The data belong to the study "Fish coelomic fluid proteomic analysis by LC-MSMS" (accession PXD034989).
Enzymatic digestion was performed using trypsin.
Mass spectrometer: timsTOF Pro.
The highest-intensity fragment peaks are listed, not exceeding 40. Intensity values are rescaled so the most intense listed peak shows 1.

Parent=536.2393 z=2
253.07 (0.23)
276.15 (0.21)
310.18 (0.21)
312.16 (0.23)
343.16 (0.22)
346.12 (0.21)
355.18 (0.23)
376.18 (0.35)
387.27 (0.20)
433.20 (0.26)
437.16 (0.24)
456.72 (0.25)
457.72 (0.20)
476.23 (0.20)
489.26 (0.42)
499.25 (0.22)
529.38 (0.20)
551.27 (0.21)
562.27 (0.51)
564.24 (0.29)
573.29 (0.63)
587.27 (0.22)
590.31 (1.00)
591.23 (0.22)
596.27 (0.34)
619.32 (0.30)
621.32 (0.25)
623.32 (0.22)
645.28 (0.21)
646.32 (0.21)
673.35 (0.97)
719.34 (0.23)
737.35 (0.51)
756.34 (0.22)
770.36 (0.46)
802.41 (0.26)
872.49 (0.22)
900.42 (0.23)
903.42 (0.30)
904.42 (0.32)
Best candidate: NGYM[Oxidation]TINDK - 99%
Theoretical neutral mass: 1070.4703 Da | Share of listed intensity explained: 37% | Cleavages seen: 5 of 8 | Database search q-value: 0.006
Peaks accounted for:
- 343.16: internal IND
- 376.18: y3+
- 489.26: y4+
- 573.29: y5-NH3+
- 590.31: y5+
- 673.35: y6-CH4SO+
- 719.34: y6-H2O+
- 737.35: y6+
- 900.42: y7+